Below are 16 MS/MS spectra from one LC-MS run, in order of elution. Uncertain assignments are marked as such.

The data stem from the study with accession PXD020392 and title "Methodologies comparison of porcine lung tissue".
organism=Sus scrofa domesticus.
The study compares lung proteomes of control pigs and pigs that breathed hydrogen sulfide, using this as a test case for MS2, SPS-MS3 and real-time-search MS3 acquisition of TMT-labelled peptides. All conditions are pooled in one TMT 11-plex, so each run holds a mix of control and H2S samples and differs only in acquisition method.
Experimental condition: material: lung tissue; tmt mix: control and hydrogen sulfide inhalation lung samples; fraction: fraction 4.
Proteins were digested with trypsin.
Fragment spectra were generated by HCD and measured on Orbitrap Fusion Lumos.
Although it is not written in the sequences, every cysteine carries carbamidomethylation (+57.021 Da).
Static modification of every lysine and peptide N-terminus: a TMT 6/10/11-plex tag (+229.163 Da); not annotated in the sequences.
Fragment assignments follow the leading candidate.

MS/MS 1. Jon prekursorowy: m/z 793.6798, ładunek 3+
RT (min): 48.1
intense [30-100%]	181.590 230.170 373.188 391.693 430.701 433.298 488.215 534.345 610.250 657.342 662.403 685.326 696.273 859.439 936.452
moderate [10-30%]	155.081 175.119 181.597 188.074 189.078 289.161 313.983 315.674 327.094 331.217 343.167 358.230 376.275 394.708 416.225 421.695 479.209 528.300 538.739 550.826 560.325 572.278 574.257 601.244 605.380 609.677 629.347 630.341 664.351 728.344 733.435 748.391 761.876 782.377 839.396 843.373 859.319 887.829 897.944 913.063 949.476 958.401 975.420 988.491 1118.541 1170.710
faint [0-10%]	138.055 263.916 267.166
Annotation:
230.170,cleaved tag
315.674,b3++
327.094,int(GDGD[Dehydrated])
331.217,a1
373.188,b4++
376.275,y1
421.695,b5-H2O++
430.701,b5++
433.298,y2
479.209,b6-H2O++
488.215,b6++
534.345,y3
601.244,b8-H2O++
605.380,y4
610.250,b8++
630.341,b3
662.403,y5
696.273,b10++
728.344,b4-NH3
843.373,b5-NH3
859.319,b14++
887.829,b15++
958.401,b6-NH3
975.420,b6
988.491,y9
Putative peptide: ERDDDDEDGDGD[Dehydrated]GDGATGK
Match confidence: 40%
Close rivals: ERDDDDEDGDGDGD[Dehydrated]GATGK, 40%
Precursor neutral mass: 2378.018 Da

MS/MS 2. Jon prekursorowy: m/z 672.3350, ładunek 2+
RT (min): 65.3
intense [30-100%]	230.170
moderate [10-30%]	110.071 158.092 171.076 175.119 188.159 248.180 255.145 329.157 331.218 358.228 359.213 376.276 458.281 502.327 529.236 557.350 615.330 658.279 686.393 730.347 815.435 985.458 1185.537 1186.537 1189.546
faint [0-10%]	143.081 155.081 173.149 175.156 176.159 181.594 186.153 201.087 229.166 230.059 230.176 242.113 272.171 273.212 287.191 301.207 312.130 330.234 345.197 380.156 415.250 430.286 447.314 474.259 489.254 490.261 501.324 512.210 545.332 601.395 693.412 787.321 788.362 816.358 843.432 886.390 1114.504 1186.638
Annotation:
158.092,y1-NH3
175.119,y1
230.170,cleaved tag
312.130,y3-NH3
329.157,y3
331.218,a1
359.213,b1
430.286,a2
458.281,b2
512.210,y5-NH3
529.236,y5
557.350,b3
658.279,y6
686.393,b4
787.321,y7
815.435,b5
886.390,y8
985.458,y9
Putative peptide: EVVEEAEN[Ammonia-loss]GR
Match confidence: 75%
Precursor neutral mass: 1342.655 Da

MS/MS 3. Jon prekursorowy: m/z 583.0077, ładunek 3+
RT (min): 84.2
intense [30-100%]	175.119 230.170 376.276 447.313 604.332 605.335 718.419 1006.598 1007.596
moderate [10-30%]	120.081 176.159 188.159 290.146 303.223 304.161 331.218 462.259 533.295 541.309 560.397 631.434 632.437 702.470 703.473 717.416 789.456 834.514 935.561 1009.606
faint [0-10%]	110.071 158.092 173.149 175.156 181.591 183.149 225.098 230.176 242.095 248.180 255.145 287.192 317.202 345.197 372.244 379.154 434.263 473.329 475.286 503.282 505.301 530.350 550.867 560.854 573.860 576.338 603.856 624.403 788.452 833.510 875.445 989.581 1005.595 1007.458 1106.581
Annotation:
158.092,y1-NH3
175.119,y1
230.170,cleaved tag
255.145,y2-NH3
372.244,b2
541.309,y5
603.856,b9++
624.403,b4-NH3
1106.581,y10
Putative peptide: AALRPPLEEPATPR
Match confidence: 60%
Precursor neutral mass: 1746.001 Da

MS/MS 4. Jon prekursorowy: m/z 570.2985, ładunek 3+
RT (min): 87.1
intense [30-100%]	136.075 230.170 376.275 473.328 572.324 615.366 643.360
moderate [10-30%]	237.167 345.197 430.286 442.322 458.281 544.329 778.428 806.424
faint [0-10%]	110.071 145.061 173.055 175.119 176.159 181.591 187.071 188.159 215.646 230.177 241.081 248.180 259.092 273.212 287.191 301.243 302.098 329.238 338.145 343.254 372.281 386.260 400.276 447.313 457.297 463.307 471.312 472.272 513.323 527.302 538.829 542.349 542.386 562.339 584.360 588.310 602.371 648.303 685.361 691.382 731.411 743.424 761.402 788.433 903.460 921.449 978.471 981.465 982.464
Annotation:
136.075,Y immonium
145.061,int(N[Deamidated]G-CO)
173.055,int(N[Deamidated]G)
187.071,int(GE)
230.170,cleaved tag
237.167,y2++
241.081,int(EE-H2O)
259.092,int(EE)
302.098,int(N[Deamidated]GE)
345.197,b1
376.275,y1
430.286,a2
458.281,b2
473.328,y2
544.329,a3
572.324,b3
584.360,y3-H2O
602.371,y3
615.366,a4
643.360,b4
731.411,y4
778.428,a5
788.433,y5
806.424,b5
903.460,y6
921.449,b6
978.471,b7
Putative peptide: DINAYN[Deamidated]GEEPK
Match confidence: 99%
Elemental formula: C69[13C]8H119N15[15N]2O26 | Explained intensity: 77% | Bonds covered: 10 of 10 | Precursor neutral mass: 1707.874 Da | Order not fixed by the main ion series: none

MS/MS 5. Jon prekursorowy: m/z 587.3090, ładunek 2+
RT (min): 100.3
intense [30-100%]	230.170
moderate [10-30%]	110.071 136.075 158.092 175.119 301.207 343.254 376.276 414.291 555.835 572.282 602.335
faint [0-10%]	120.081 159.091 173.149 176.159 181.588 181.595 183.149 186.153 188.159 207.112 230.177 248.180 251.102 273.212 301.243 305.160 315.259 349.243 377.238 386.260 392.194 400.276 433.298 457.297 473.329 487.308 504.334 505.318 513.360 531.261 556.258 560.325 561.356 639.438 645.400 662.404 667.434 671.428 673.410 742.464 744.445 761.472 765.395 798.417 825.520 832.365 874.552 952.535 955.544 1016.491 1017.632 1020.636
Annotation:
120.081,F immonium
136.075,Y immonium
158.092,y1-NH3
175.119,y1
230.170,cleaved tag
305.160,y2-NH3
315.259,a1
343.254,b1
392.194,y3-NH3
400.276,b2
487.308,b3
572.282,y4
602.335,b4
765.395,b5
Putative peptide: IGSN[Deamidated]YSFR
Match confidence: 99%
Elemental formula: C50[13C]4H81N12[15N]O16 | Explained intensity: 44% | Bonds covered: 6 of 7 | Precursor neutral mass: 1172.603 Da | Order not fixed by the main ion series: S6-F7

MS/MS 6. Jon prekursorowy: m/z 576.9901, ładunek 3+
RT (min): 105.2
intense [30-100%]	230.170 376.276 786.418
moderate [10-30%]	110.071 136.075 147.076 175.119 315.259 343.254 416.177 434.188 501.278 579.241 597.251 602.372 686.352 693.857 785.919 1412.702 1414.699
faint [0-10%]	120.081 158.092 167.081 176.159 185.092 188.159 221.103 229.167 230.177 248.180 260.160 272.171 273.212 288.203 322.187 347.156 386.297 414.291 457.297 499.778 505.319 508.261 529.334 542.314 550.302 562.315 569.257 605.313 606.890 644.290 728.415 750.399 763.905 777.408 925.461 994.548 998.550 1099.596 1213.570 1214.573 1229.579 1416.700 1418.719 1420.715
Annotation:
136.075,Y immonium
230.170,cleaved tag
315.259,a1
343.254,b1
376.276,y1
386.297,a2
414.291,b2
505.319,y2
602.372,y3
693.857,y10++
750.399,b5
Putative peptide: LAQGEYITPEK and a sodium ion in place of a proton (+21.982 Da), position not fixed by the fragments
Match confidence: 90%
Precursor neutral mass: 1727.948 Da

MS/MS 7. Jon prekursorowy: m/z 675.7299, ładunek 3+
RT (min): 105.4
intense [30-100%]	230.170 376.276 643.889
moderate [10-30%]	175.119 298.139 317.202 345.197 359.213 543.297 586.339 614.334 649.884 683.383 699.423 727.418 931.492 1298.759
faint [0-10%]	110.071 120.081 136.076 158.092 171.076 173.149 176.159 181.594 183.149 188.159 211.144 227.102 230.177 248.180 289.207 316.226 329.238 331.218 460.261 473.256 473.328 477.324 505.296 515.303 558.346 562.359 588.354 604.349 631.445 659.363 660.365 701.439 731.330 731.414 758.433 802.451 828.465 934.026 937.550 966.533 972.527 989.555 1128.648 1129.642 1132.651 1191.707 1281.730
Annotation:
158.092,y1-NH3
175.119,y1
230.170,cleaved tag
289.207,a1
298.139,int(PEA)
316.226,y3++
317.202,b1
515.303,a3
543.297,b3
586.339,a4
614.334,b4
631.445,y3
649.884,y9++
699.423,a5
727.418,b5
937.550,b7
972.527,y6-NH3
989.555,y6
1132.651,b9-H2O
1281.730,y9-NH3
1298.759,y9
Putative peptide: SPEALPLVNEDVKR
Match confidence: 99%
Elemental formula: C84[13C]8H155N21[15N]2O27 | Explained intensity: 49% | Bonds covered: 8 of 13 | Precursor neutral mass: 2024.168 Da | Order not fixed by the main ion series: P2-E3, P6-L7, N9-D11, V12-K13

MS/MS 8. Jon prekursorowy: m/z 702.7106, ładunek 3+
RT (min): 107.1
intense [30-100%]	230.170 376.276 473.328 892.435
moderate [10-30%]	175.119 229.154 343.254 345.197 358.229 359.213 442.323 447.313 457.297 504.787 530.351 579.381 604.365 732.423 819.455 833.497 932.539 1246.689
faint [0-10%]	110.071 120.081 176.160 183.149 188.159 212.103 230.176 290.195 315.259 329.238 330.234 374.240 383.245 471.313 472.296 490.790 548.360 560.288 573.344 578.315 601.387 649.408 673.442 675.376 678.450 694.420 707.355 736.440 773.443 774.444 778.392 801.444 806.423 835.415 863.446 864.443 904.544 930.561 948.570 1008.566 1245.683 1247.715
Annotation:
120.081,F immonium
212.103,int(GGP)
230.170,cleaved tag
345.197,b1
376.276,y1
447.313,y2
530.351,y3-H2O
548.360,y3
560.288,b3
649.408,y4
707.355,b4
736.440,y5
778.392,b5
833.497,y6
835.415,b6
864.443,a7
892.435,b7
Putative peptide: N[Deamidated]SQFAGGPLGNPSTTAK
Match confidence: 99%
Elemental formula: C86[13C]8H150N22[15N]2O30 | Explained intensity: 38% | Bonds covered: 12 of 16 | Precursor neutral mass: 2105.110 Da | Order not fixed by the main ion series: S2-Q3, P8-N11

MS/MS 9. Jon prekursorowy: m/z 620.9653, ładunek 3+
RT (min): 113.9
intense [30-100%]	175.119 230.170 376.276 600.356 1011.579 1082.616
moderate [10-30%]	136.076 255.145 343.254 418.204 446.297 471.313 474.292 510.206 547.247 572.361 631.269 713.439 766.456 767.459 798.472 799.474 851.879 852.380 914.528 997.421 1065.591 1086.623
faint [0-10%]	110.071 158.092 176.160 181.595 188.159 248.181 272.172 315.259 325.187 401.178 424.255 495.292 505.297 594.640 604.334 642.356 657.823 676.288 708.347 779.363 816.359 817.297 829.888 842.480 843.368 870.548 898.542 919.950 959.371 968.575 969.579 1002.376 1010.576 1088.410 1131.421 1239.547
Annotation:
136.076,Y immonium
158.092,y1-NH3
175.119,y1
230.170,cleaved tag
315.259,a1
343.254,b1
401.178,y3-NH3
418.204,y3
471.313,b2
510.206,y8++
547.247,y4
572.361,a3
600.356,b3
631.269,y10++
713.439,b4
842.480,b5
1002.376,y8-NH3
1131.421,y9-NH3
Putative peptide: LQELEGTYEENER with a sodium ion in place of a proton (+21.982 Da) (unlocalised)
Match confidence: 90%
Precursor neutral mass: 1859.874 Da

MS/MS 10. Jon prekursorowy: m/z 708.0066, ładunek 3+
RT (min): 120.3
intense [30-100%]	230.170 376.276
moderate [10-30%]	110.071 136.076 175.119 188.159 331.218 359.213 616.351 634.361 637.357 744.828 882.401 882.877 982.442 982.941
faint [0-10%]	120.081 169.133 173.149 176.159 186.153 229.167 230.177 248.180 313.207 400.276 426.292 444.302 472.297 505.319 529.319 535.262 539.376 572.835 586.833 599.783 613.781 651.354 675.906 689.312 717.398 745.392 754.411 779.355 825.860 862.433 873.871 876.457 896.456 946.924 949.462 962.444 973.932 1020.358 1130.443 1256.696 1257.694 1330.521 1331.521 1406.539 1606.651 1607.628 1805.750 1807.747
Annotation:
120.081,F immonium
230.170,cleaved tag
331.218,a1
359.213,b1
376.276,y1
444.302,a2
472.297,b2
505.319,y2
529.319,b3
616.351,b4
634.361,y3
689.312,y9++
717.398,a5
744.828,y10-H2O++
745.392,b5
825.860,y12++
882.401,y13++
896.456,y5
962.444,b7
Putative peptide: ELGSECGIEFDEEK with a sodium ion in place of a proton (+21.982 Da); the site is not settled
Match confidence: 90%
Precursor neutral mass: 2120.998 Da

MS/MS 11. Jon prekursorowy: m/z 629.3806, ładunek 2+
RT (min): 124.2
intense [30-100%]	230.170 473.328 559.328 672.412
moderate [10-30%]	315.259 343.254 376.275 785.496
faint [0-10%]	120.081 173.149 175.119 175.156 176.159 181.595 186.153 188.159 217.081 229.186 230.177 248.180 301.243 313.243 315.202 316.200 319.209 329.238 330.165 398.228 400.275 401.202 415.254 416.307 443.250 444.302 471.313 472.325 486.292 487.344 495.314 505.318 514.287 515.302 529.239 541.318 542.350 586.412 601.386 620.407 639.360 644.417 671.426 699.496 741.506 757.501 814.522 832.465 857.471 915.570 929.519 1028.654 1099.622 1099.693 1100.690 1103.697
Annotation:
175.119,y1
230.170,cleaved tag
301.243,a1
329.238,b1
472.325,y4
495.314,b3
832.465,y7
857.471,b6
929.519,y8
Putative peptide: VPS[Dehydrated]YQALLR
Match confidence: 40%
Precursor neutral mass: 1256.747 Da

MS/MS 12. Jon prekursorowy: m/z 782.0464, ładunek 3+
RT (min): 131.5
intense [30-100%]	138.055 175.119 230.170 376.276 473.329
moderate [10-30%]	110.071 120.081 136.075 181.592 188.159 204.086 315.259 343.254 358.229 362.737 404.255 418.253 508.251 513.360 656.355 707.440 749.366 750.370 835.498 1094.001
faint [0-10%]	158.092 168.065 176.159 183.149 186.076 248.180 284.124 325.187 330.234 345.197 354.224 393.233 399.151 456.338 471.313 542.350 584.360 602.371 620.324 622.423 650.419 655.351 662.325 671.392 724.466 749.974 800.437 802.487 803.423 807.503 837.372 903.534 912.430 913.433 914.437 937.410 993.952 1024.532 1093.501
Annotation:
120.081,F immonium
158.092,y1-NH3
175.119,y1
230.170,cleaved tag
330.234,a1
358.229,b1
471.313,b2
508.251,y4
542.350,b3
671.392,b4
800.437,b5
837.372,y15++
937.410,y17++
993.952,y18++
Putative peptide: QLAEEASEQALSAQEGFER with a sodium ion in place of a proton (+21.982 Da) (unlocalised)
Match confidence: 40%
Precursor neutral mass: 2343.117 Da

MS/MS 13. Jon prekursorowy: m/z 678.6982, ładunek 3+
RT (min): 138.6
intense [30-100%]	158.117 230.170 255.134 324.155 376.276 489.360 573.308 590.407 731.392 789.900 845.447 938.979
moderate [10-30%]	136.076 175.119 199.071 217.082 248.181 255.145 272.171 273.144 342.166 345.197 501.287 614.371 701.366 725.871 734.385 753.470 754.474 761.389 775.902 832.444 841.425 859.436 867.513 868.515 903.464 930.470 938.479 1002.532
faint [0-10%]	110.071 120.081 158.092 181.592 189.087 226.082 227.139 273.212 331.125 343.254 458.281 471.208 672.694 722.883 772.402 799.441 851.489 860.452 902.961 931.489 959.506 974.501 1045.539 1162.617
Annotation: none made
Putative peptide: no confident match
Precursor neutral mass: 2033.073 Da

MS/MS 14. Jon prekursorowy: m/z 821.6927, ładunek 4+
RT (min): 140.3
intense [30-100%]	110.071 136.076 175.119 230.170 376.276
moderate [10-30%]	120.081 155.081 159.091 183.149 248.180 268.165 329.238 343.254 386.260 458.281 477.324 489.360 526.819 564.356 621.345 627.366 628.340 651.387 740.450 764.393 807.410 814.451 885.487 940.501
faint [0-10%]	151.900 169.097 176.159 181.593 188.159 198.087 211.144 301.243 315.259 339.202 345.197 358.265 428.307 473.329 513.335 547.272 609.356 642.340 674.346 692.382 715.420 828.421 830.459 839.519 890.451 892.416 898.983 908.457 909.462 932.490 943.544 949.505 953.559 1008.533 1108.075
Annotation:
110.071,H immonium
136.076,Y immonium
230.170,cleaved tag
358.265,a2
376.276,y1
386.260,b2
477.324,y2
564.356,y3
609.356,b5-H2O
627.366,b5
651.387,y4
740.450,b6
814.451,y5
839.519,b7
885.487,y6
932.490,b17-NH3++
953.559,b8
Putative peptide: GVPGSIVNVSSMVSHVTYP[Oxidation]GLAAYSSTK isolated at M+1
Match confidence: 75%
Close rivals: GVPGSIVNVSSM[Oxidation]VSHVTYPGLAAYSSTK isolated at M+1, 15%
Precursor neutral mass: 3282.742 Da (M+1 peak)

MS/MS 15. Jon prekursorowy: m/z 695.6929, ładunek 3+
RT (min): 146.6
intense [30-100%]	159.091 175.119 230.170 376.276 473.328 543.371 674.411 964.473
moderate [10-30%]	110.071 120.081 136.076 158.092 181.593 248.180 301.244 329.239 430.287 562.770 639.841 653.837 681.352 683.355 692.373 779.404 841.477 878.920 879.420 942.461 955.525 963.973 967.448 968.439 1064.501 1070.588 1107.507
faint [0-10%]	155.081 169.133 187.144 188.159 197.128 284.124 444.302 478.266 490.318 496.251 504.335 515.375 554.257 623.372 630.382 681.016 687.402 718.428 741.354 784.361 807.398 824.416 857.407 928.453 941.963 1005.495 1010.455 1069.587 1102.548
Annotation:
136.076,Y immonium
158.092,y1-NH3
159.091,W immonium
175.119,y1
230.170,cleaved tag
301.244,a1
329.239,b1
430.287,b2
496.251,y4
515.375,a3
543.371,b3
554.257,y10-NH3++
562.770,y10++
674.411,b4
692.373,y6
779.404,y7
878.920,y15++
879.420,y15++ isotope
1010.455,y9-NH3
1107.507,y10-NH3
Putative peptide: VTIMWTPPESPVTGYR with a sodium ion in place of a proton (+21.982 Da); the site is not settled
Match confidence: 90%
Precursor neutral mass: 2084.057 Da

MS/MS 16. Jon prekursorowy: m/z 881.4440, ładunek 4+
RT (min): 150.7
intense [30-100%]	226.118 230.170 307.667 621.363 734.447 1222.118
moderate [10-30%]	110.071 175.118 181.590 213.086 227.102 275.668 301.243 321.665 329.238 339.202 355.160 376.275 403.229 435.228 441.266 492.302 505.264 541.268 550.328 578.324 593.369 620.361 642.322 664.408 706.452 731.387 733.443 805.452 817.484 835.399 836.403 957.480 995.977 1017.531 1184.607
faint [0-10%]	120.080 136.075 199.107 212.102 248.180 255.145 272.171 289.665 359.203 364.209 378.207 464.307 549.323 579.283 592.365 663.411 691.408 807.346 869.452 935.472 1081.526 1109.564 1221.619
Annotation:
110.071,H immonium
175.118,y1
230.170,cleaved tag
255.145,y2-NH3
272.171,y2
321.665,b3++
339.202,int(PQL)
359.203,y3
378.207,b4++
435.228,b5++
441.266,b2-CH4SO
505.264,b2
541.268,b7++
578.324,b3-CH4SO
642.322,b3
691.408,b4-CH4SO
731.387,y6
805.452,b5-CH4SO
869.452,b5
957.480,y8
995.977,y17++
1017.531,b7-CH4SO
1081.526,b7
1184.607,y10
1221.619,y21++
Putative peptide: M[Oxidation]QHLNPDPQLIPEQITTDINPECLVSPR with a sodium ion in place of a proton (+21.982 Da); the site is not settled
Match confidence: 40%
Precursor neutral mass: 3521.747 Da